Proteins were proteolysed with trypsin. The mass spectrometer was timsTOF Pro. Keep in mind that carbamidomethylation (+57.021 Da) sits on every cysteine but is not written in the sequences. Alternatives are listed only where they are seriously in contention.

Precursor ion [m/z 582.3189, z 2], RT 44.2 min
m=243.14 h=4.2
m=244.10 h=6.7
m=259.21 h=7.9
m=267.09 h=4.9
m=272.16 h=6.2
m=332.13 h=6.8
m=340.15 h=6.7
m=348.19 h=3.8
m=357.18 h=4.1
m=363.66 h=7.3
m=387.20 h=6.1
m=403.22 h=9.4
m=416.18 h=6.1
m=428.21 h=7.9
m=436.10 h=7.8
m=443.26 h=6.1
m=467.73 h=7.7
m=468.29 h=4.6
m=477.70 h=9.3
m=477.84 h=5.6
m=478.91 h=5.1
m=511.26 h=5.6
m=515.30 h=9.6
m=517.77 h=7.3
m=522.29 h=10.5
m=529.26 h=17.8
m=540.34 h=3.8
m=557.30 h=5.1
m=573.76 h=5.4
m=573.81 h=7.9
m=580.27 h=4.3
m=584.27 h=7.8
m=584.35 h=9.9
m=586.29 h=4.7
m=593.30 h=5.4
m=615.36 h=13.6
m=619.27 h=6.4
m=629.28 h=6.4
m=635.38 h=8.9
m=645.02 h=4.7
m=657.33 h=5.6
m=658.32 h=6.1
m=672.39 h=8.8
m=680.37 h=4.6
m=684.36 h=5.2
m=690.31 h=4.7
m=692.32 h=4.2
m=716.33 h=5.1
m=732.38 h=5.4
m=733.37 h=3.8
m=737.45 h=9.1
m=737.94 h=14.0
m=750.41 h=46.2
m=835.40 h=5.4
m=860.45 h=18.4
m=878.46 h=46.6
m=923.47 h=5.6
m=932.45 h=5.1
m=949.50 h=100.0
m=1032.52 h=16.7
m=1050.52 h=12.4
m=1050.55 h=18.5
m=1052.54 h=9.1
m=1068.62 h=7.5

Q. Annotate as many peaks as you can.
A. 244.10 is int QD, 357.18 is int QDL, 416.18 is int TAQD, 428.21 is int AQDL, 511.26 is b5-H2O, 522.29 is y4, 529.26 is b5, 573.81 is parent-NH3++, 635.38 is y5, 732.38 is y6-H2O, 733.37 is y6-NH3, 750.41 is y6, 860.45 is y7-H2O, 878.46 is y7, 949.50 is y8, 1032.52 is y9-H2O, 1050.55 is y9

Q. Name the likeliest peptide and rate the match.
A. ITAQDLFDLK
Match confidence: secure, 99%